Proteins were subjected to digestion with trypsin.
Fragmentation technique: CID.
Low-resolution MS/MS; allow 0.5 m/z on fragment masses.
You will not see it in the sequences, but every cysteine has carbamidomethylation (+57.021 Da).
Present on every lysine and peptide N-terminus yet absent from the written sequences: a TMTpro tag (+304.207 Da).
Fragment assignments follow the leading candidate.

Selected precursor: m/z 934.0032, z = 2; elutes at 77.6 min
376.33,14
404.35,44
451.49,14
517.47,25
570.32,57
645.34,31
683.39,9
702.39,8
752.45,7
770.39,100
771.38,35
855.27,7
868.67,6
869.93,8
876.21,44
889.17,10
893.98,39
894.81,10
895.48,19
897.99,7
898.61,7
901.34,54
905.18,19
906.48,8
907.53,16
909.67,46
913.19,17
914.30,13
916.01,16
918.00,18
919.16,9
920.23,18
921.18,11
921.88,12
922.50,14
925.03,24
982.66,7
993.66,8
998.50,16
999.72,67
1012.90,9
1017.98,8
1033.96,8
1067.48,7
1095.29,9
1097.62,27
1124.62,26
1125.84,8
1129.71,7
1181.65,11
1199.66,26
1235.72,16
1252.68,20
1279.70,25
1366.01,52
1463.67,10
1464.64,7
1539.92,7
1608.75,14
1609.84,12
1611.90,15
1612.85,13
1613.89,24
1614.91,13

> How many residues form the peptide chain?
It has 14 residues.

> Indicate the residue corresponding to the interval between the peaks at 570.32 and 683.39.
That is a gap of 113.07, so it matches leucine or isoleucine (L/I) (residue mass 113.08).

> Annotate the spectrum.
- y5, 570.32
- y6, 683.39
- y7, 770.39
- y9, 998.50
- y13, 1463.67
- b1, 404.35
- b2, 517.47
- b3, 645.34
- b4, 702.39
- b6, 982.66
- b7, 1097.62
- y7-18, 752.45
- y8-17, 868.67
- y10-98, 1067.48
- y11-98, 1124.62
- y12-98, 1252.68
- y13-98, 1366.01
- b7-98, 999.72
- b9-98, 1199.66
- b9-18, 1279.70
- a1, 376.33
- parent-18^2, 925.03
- y7+i, 771.38
- y13+i, 1464.64

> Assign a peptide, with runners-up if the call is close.
VIQGS[Phospho]LDSLPQAVR
Confidence: 99%

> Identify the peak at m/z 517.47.
Identity of m/z 517.47: b2 - the first 2 residues (VI), charge 1+.